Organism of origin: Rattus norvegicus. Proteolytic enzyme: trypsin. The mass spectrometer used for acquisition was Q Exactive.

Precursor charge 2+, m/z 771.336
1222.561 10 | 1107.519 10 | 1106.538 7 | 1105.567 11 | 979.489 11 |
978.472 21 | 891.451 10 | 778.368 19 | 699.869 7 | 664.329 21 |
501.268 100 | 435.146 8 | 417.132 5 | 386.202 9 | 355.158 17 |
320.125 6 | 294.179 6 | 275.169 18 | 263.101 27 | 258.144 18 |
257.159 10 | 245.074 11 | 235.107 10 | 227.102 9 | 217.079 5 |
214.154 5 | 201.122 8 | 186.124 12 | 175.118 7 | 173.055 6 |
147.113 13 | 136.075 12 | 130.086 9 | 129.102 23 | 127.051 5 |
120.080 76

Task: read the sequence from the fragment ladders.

Precursor m/z = 771.336, charge = 2+, neutral mass = 1540.657 Da.

y ions: C-terminus first, starting mass water plus a proton (19.018):
y1 147.113: +128.095 = K
y2 275.169: +128.056 = Q
y4 501.268: +226.099 = maybe E + P; order not shown
y5 664.329: +163.061 = Y
y6 778.368: +114.039 = N
y7 891.451: +113.083 = L/I
y8 978.472: +87.021 = S
y9 1107.519: +129.047 = E
y10 1222.561: +115.042 = D
Interval from the last y ion to the full peptide (MH+): 319.10 = a gap of unknown composition

With a proton (1.007) as the starting point, the b ladder from the N-terminus reads:
b2 173.055: +172.048 = maybe D + G; order not shown
b3 320.125: +147.070 = F
b4 435.146: +115.021 = D

Partial sequence: [gap 172.048]FDESLNY[gap 226.099]QK. Each L may be isoleucine.

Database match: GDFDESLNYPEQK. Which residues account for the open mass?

172.048 = GD (calculated 172.048)
226.099 = PE (calculated 226.095)
The peptide's calculated mass is 1540.668 Da.

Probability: 99%
Marked peaks: 501.268 [y4], 120.080 [imm(F)], 263.101 [int(DF)], 129.102 [y1-H2O], 978.472 [y8], 664.329 [y5], 778.368 [y6], 275.169 [y2], 258.144 [y2-NH3], 355.158 [int(PEQ)], 147.113 [y1], 136.075 [imm(Y)], 245.074 [int(DE)], 257.159 [y2-H2O], 235.107 [int(DF-CO)], 891.451 [y7], 1107.519 [y9], 1222.561 [y10], 386.202 [y3-H2O], 227.102 [int(PE)], 130.086 [y1-NH3], 201.122 [int(SL)], 435.146 [b4], 173.055 [b2], 320.125 [b3], 217.079 [int(ES)], 417.132 [b4-H2O]